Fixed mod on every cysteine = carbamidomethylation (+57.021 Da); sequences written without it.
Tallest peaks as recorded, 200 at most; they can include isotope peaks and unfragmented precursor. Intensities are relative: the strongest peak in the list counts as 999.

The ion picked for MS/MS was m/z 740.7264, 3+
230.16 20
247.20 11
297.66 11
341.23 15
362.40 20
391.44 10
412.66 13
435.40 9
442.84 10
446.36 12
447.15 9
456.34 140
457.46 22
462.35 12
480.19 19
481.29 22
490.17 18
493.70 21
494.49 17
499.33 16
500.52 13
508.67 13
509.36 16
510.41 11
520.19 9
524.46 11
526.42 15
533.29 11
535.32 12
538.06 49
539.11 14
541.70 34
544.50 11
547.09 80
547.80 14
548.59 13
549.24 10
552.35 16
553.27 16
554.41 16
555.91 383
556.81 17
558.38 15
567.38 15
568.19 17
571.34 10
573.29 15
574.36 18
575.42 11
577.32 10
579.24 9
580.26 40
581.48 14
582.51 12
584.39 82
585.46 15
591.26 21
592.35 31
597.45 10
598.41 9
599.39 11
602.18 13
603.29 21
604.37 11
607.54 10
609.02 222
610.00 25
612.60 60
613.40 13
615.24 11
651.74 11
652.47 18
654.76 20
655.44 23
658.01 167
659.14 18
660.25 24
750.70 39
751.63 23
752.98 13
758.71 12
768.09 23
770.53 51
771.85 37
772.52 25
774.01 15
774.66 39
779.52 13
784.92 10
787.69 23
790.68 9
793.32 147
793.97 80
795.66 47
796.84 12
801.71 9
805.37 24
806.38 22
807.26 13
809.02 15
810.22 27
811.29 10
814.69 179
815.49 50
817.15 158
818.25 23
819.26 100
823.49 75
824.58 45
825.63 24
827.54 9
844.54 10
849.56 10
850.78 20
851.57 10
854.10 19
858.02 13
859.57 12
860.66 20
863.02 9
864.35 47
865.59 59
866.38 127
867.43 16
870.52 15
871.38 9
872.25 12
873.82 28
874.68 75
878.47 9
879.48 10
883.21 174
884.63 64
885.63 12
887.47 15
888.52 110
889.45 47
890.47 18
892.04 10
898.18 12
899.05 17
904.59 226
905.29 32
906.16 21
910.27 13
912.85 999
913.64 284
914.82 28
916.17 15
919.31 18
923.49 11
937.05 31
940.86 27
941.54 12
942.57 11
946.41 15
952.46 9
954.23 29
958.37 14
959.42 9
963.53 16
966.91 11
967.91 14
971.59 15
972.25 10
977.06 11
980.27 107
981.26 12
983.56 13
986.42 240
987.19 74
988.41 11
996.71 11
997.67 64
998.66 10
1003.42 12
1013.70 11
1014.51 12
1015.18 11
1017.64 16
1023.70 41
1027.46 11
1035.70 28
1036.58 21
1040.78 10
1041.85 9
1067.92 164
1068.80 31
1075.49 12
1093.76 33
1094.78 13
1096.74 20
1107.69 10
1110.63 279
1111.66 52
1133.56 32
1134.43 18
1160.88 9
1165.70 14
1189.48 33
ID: FNSLTHPSLLPENWQPAIR - 0.99
Elemental formula: C102H154N28O28; Calculated mass: 2219.1487 Da; Precursor mass error: +3.9 ppm; Explained intensity: 20%; Backbone bonds with an ion: 6 of 18; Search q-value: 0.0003; Order not fixed by the main ion series: F1-N2, S3-L9, L10-N13, P16-I18
Ion assignments: 456.34 = y4, 457.46 = y4 isotope, 555.91 = y9++ or b10++, 584.39 = y5, 585.46 = y5 isotope, 770.53 = y6, 819.26 = b14++, 866.38 = b8-H2O or y7-H2O, 883.21 = b15++, 980.27 = y17++, 997.67 = b9, 998.66 = b9 isotope, 1023.70 = b18++, 1110.63 = y9 or b10

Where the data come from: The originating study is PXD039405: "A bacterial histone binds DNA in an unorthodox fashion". Recorded for this sample: organism: Bdellovibrio bacteriovorus; material: cells; extract: sucrose gradient top fraction (soluble cytosolic proteins); method: LTQ Orbitrap Velos, CID, 120 min stepped gradient. Proteins were subjected to digestion with trypsin. Fragmentation technique: CID. MS2 resolution: low (0.5 m/z tolerance).